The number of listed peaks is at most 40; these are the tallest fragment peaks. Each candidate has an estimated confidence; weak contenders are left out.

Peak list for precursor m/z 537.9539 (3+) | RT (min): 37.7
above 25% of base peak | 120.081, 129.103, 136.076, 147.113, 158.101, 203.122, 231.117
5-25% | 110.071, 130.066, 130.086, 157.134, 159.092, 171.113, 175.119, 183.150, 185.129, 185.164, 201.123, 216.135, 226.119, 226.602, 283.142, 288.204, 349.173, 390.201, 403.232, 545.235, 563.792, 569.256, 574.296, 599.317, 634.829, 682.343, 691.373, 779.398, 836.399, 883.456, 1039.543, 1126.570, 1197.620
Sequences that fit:
1) MVLAASGVDHEELLK | 99%
Modified residues: none
Chemical formula: C70H118N18O23S
Calculated monoisotopic mass: 1610.8338 Da
Error: +3.8 ppm
Share of listed intensity explained: 43%
Measured neutral mass: 1610.840 Da
Order not shown by the fragments: M1-V2, G7-V8, D9-L14
Peak assignments:
m/z 110.071: H immonium
m/z 129.103: y1-H2O
m/z 130.086: y1-NH3
m/z 147.113: y1
m/z 203.122: a2
m/z 231.117: b2
m/z 563.792: y10^2+
m/z 599.317: y11^2+
m/z 634.829: y12^2+
m/z 691.373: y13^2+
m/z 883.456: y7
m/z 1039.543: y9
m/z 1126.570: y10
m/z 1197.620: y11

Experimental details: The sample was taken from Arabidopsis thaliana. Recorded for this sample: strain: Col-0; genotype: wild type; treatment: 15N metabolic labelling. Digestion protease: trypsin. The measurements used Orbitrap Exploris 240 as the mass spectrometer and HCD for fragmentation.